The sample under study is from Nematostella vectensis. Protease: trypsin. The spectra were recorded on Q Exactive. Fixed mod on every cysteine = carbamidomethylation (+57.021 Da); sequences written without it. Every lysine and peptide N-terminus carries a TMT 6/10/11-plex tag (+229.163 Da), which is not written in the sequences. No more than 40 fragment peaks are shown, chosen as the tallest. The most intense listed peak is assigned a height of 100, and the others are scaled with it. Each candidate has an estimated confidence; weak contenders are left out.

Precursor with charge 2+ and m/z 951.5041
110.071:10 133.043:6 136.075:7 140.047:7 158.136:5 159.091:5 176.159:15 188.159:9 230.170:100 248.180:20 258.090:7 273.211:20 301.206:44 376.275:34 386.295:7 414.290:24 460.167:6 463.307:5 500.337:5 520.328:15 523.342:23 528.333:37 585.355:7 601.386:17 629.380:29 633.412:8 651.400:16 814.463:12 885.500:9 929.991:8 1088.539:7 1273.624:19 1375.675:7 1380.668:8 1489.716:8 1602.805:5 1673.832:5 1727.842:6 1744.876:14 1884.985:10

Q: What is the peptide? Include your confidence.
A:
- ALNTPCMAYQFK: 99%

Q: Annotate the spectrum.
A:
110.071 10 ?
133.043 6 immonium C(cam)
136.075 7 immonium Y
140.047 7 ?
158.136 5 ?
159.091 5 ?
176.159 15 ?
188.159 9 ?
230.170 100 cleaved tag
248.180 20 ?
258.090 7 int(PC)
273.211 20 a(1)
301.206 44 b(1)
376.275 34 y(1)
386.295 7 a(2)
414.290 24 b(2)
460.167 6 int(PCMA)
463.307 5 ?
500.337 5 a(3)
520.328 15 ?
523.342 23 y(2)
528.333 37 b(3)
585.355 7 ?
601.386 17 a(4)
629.380 29 b(4)
633.412 8 ?
651.400 16 y(3)
814.463 12 y(4)
885.500 9 y(5)
929.991 8 ?
1088.539 7 b(8)
1273.624 19 y(8)
1375.675 7 ?
1380.668 8 ?
1489.716 8 ?
1602.805 5 ?
1673.832 5 ?
1727.842 6 ?
1744.876 14 ?
1884.985 10 ?

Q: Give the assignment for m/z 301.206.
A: It is b(1) at m/z 301.206: the first residue (A), charge 1+.